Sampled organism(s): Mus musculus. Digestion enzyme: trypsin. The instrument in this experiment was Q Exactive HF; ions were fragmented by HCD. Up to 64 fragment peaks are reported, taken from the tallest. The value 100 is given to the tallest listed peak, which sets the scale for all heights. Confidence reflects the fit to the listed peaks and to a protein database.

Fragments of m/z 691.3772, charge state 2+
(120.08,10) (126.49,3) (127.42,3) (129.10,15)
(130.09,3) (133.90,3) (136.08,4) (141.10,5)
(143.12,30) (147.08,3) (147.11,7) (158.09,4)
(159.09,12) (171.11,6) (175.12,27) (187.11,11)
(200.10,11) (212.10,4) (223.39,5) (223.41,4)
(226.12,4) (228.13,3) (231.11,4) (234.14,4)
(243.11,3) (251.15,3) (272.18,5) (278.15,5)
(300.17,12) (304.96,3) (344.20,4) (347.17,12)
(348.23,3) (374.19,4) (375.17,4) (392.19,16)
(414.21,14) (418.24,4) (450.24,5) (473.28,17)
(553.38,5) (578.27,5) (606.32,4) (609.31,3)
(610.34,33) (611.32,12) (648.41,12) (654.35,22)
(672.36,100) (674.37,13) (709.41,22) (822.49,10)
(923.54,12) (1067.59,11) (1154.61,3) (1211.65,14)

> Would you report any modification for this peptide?
No, none.

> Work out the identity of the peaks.
610.34 y5; 143.12 a2; 175.12 y1; 654.35 y13-17(2+); 709.41 y6; 473.28 y4; 1211.65 y12; 923.54 y8; 1067.59 y10; 822.49 y7; 171.11 b2; 158.09 y1-17; 606.32 y12(2+); 1154.61 y11; 228.13 b3

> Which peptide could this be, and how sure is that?
1) GIGSGSTIVHAVQR, 0.99

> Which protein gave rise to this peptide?
Ribose-5-phosphate isomerase (Rpia, P47968), residues 94 to 107.

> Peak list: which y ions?
y1, y4, y5, y6, y7, y8, y10, y11 and y12.